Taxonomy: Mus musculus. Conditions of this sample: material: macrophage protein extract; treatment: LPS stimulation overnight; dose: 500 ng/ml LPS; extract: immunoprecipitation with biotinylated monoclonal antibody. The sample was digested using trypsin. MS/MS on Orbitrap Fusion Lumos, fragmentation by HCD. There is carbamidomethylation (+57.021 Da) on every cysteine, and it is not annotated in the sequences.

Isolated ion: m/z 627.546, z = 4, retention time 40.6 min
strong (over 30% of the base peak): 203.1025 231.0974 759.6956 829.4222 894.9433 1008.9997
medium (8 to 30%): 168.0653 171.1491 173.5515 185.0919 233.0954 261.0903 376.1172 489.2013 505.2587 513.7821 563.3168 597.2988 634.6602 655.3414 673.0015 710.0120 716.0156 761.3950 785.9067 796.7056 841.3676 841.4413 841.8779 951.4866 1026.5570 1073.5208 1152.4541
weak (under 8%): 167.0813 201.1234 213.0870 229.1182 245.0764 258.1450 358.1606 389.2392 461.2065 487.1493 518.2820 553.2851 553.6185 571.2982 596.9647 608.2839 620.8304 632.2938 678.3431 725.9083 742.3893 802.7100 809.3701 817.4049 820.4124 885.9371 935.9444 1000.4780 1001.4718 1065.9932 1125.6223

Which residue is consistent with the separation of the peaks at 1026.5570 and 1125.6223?
For a gap of 99.0653, the match is valine (V), with residue mass 99.0684.

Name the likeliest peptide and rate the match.
TEMEDLMSSKDDVGKSVHELEK 99%

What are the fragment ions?
y3 at 389.2392, y4 at 518.2820, y5 at 655.3414, y7 at 841.4413, y9 at 1026.5570, y9 2+ at 513.7821, y10 at 1125.6223, y10 2+ at 563.3168, y11 2+ at 620.8304, y12 2+ at 678.3431, y13 2+ at 742.3893, y14 2+ at 785.9067, y15 2+ at 829.4222, y15 3+ at 553.2851, y16 2+ at 894.9433, y16 3+ at 596.9647, y17 2+ at 951.4866, y17 3+ at 634.6602, y18 2+ at 1008.9997, y18 3+ at 673.0015, y19 2+ at 1073.5208, y19 3+ at 716.0156, y20 3+ at 759.6956, y21 3+ at 802.7100, b2 at 231.0974, y2-H2O at 258.1450, y15-H2O 2+ at 820.4124, y16-H2O 2+ at 885.9371, y18-NH3 2+ at 1000.4780, b2-H2O at 213.0870, a2 at 203.1025, internal DL-CO at 201.1234, internal DL at 229.1182, internal EM-CO at 233.0954, internal ED at 245.0764, internal EM at 261.0903, internal EDL at 358.1606, internal MED at 376.1172, internal MEDL at 489.2013, y15 3+ isotope at 553.6185, y16 3+ isotope at 597.2988